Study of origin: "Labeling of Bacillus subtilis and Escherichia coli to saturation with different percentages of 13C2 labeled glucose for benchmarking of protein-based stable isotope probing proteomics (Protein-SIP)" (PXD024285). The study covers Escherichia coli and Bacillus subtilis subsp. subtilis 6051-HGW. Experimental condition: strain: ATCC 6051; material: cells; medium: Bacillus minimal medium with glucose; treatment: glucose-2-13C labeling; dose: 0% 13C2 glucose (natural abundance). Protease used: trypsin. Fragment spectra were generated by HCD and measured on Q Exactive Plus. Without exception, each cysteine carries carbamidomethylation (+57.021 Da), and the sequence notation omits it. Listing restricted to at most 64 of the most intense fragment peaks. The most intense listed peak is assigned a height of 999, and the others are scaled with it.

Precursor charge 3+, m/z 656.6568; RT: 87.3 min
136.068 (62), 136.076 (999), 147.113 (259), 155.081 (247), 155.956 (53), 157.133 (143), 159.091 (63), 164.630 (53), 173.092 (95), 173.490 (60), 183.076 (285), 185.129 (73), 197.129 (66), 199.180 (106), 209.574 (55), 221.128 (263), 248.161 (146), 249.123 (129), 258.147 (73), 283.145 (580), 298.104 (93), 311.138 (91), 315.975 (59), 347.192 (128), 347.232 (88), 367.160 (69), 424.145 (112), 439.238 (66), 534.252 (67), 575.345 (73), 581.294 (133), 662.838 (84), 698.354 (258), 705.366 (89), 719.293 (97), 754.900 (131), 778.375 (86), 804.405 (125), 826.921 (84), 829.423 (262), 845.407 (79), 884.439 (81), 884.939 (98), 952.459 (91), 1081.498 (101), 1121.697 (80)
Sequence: YFTFLSKEEIEAYAEK
Est. probability: 90%
Formula: C93H134N18O29
Error: -4.0 ppm
Taxon: Bacillus subtilis
Observed mass: 1966.949 Da
Fragment ions: 136.076 = imm(Y); 147.113 = y1; 221.128 = int(FT-CO); 249.123 = int(FT); 258.147 = y2-H2O; 283.145 = a2; 311.138 = b2; 347.192 = y3; 581.294 = y5; 705.366 = y12^2; 829.423 = y14^2; 952.459 = y8; 1081.498 = y9